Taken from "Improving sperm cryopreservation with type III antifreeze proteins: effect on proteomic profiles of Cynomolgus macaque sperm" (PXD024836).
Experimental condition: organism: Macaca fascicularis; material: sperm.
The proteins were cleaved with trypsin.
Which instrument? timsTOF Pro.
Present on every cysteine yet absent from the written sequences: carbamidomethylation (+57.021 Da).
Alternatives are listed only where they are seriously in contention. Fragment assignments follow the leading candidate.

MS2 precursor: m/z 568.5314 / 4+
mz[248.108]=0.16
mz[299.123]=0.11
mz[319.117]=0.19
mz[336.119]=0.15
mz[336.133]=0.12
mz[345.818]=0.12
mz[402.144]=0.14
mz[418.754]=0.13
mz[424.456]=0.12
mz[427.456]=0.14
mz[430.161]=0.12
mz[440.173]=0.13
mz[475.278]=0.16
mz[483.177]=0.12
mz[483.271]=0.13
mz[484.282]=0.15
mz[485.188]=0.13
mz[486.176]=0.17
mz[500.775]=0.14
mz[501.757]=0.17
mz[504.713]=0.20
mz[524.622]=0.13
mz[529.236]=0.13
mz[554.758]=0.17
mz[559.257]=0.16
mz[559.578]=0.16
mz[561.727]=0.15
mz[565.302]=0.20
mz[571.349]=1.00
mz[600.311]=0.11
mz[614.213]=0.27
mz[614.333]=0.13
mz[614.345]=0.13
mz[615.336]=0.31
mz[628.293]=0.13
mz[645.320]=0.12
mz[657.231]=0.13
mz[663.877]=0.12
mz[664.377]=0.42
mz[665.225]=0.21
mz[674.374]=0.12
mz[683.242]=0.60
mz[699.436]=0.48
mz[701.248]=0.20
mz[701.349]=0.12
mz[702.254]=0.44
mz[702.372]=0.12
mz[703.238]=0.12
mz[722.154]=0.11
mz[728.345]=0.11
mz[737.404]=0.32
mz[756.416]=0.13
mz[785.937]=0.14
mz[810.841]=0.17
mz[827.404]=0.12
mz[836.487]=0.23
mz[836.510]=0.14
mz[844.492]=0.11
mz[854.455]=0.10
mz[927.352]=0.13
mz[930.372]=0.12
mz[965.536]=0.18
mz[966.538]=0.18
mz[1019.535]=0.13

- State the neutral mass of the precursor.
  A neutral mass of 2270.096 Da follows from (m/z − 1.00728) × 4.

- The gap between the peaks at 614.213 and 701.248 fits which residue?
  The residue mass of serine (S) is 87.032, which matches the gap of 87.035.

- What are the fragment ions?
  571.349 y5, 699.436 y6 +K, 836.510 y7 +H, 418.754 y7(2+), 965.536 y8 +E, 483.271 y8(2+), 614.345 y10(2+) +VY, 663.877 y11(2+) +V, 737.404 y12(2+) +F, 785.937 y13(2+) +P, 485.188 b4, 614.213 b5 +E, 701.248 b6 +S, 336.133 b3-H2O, 683.242 b6-H2O, 927.352 b8-H2O, 529.236 int. VYEH, 966.538 y8 M+1

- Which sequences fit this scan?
  1. HTDMESPFVVYEHKPVSLR (99%)